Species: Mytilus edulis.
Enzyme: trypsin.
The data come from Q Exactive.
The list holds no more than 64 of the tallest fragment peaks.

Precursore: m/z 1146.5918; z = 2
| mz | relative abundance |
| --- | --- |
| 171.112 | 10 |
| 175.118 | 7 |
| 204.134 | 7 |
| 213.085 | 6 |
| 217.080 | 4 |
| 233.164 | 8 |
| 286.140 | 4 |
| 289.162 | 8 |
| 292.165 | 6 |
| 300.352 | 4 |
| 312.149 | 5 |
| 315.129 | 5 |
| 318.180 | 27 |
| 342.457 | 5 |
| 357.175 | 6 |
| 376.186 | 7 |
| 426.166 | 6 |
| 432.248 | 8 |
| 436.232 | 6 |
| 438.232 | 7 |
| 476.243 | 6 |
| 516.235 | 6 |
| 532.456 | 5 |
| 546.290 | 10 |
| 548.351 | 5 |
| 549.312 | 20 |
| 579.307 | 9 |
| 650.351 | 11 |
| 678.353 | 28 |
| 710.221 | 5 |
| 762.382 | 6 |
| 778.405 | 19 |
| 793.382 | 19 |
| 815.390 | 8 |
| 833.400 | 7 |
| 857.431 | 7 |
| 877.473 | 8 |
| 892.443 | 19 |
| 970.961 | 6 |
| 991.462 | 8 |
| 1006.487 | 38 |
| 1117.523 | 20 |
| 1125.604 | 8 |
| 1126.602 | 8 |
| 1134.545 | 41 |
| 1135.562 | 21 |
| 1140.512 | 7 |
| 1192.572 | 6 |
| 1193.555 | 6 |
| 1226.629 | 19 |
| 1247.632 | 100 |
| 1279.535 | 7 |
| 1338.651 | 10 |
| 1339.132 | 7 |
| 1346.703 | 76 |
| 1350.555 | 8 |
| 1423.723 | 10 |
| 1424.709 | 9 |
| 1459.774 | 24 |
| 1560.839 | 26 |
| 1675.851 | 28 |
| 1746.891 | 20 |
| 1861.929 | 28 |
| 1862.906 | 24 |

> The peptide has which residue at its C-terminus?
Arginine, i.e. R.

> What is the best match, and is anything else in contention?
AVFLDADTLVLQNVDELFNR, 90%

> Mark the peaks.
- b2+, 171.11
- y1+, 175.12
- DT internal, 217.08
- y2+, 289.16
- b3+, 318.18
- FLD internal, 376.19
- y3+, 436.23
- b5+, 546.29
- y4+, 549.31
- y5+, 678.35
- y6+, 793.38
- b8-H2O+, 815.39
- b8+, 833.40
- y7+, 892.44
- y8+, 1006.49
- y9-NH3+, 1117.52
- y9+, 1134.55
- y10+, 1247.63
- y11+, 1346.70
- y12+, 1459.77
- y13+, 1560.84
- y14+, 1675.85
- y15+, 1746.89
- y16+, 1861.93

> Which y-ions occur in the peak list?
y1, y2, y3, y4, y5, y6, y7, y8, y9, y10, y11, y12, y13, y14, y15 and y16.

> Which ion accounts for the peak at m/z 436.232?
The signal at m/z 436.232 is annotated y3+: the last 3 residues (FNR), charge 1+.

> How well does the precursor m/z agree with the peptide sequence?
theoretical_mz=1146.5972; error=-4.7 ppm.

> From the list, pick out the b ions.
b2, b3, b5 and b8.